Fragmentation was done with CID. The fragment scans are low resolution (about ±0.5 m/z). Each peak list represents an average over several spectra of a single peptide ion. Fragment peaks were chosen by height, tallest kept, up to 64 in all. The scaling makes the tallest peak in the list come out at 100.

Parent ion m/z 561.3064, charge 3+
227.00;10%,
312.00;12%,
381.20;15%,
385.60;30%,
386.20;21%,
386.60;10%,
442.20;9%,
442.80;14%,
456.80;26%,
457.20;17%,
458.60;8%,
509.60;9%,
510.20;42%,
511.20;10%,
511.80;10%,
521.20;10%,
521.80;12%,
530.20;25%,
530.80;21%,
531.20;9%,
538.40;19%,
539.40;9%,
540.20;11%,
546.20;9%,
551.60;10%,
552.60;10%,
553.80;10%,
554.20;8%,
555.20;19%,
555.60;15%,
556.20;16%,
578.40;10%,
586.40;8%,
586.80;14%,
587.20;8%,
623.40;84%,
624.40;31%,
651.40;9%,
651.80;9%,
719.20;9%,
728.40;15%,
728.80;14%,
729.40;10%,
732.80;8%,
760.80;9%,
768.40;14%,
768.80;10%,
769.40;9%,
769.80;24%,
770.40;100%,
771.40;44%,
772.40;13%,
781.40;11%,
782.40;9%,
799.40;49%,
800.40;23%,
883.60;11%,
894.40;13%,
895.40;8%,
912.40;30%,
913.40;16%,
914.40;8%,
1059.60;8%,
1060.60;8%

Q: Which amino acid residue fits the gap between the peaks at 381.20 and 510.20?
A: Difference 129.00, in line with glutamate (E) (residue mass 129.04).

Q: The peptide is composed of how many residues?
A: A total of 14 residues.

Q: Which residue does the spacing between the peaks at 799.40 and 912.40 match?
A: The spacing of 113.00 matches leucine or isoleucine (L/I), whose residue mass is 113.08.

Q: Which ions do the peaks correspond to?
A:
381.20,y3 +YAK
510.20,y4 +E
623.40,y5 +L
770.40,y6 +F
385.60,y6++
442.20,y7++ +L
728.40,y12++
457.20,b4
799.40,b7 +VDQ
912.40,b8 +L
456.80,b8++
1059.60,b9 +F
530.20,b9++
586.80,b10++ +L
651.80,b11++ +E
732.80,b12++ +Y
768.40,b13++ +A
781.40,b7-H2O
894.40,b8-H2O
511.20,y4 isotope
624.40,y5 isotope
771.40,y6 isotope
800.40,b7 isotope
913.40,b8 isotope

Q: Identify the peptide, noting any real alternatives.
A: LLETVDQLFLEYAK (prob. 99%)

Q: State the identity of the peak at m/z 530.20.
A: That's b9++ at m/z 530.20, in other words the first 9 residues (LLETVDQLF), charge 2+.